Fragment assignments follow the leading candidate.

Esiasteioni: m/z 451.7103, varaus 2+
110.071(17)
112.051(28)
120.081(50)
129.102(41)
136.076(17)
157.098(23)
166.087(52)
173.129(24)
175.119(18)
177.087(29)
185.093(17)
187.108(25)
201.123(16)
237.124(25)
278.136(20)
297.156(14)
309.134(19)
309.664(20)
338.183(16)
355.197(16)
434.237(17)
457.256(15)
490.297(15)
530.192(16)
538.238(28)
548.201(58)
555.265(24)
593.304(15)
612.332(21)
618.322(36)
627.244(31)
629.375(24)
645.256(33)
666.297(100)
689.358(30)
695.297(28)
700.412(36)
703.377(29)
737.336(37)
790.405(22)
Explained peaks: 110.071 imm H; 120.081 imm F; 166.087 y(1)+; 237.124 y(2)+; 538.238 b(7)+; 666.297 b(8)+; 737.336 b(9)+
Leading candidate: SHGAAGGQAF
Confidence: probable, 90%
Could also be: none
Modifications: none; Elemental formula: C38H55N13O13; Calculated monoisotopic mass: 901.4042 Da; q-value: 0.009; Organism: Homo sapiens

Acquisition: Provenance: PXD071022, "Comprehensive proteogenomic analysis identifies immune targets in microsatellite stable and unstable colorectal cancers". Origin (species): Homo sapiens. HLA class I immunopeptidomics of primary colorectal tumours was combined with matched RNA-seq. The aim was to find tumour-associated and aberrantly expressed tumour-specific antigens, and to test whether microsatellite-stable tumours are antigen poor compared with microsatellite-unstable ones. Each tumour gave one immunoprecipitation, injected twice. Sample details: material: primary tumor tissue (colon); clinical group: colorectal adenocarcinoma; extract: HLA class I peptides (W6/32 immunoprecipitation). The peptides were measured without protease digestion. Acquired on Orbitrap Ascend.